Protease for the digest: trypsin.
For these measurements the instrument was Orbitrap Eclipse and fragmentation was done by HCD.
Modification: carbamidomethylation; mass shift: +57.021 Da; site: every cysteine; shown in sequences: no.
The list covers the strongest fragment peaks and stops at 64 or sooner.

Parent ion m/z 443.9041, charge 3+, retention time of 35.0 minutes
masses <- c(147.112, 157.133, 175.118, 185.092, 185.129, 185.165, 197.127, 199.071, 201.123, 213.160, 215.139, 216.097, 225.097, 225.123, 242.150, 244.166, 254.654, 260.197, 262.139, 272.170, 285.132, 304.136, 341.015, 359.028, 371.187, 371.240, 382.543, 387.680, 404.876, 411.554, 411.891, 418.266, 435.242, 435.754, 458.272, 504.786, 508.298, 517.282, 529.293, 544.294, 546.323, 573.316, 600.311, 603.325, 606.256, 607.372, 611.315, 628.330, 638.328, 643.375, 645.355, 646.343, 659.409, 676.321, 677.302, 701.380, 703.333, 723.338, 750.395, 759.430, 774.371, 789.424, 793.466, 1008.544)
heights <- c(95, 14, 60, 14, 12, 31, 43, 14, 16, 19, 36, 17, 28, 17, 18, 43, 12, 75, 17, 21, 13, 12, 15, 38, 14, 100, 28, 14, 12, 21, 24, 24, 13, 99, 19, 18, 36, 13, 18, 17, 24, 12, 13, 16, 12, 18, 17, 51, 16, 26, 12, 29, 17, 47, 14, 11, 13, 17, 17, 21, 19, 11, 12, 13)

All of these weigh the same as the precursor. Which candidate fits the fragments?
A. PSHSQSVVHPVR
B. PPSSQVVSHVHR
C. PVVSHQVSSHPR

Best fit: A
Count of matched b and y ions: 11 for A, 1 for B and 3 for C.

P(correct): 0.99
Fragment ions: 175.118 [y1] | 371.240 [y3] | 508.298 [y4] | 254.654 [y4^2] | 607.372 [y5] | 793.466 [y7] | 1008.544 [y9] | 504.786 [y9^2] | 573.316 [y10^2] | 382.543 [y10^3] | 411.554 [y11^3] | 185.092 [b2] | 723.338 [b7] | 304.136 [b3-18] | 606.256 [b6-18] | 411.891 [y11^3 isotope]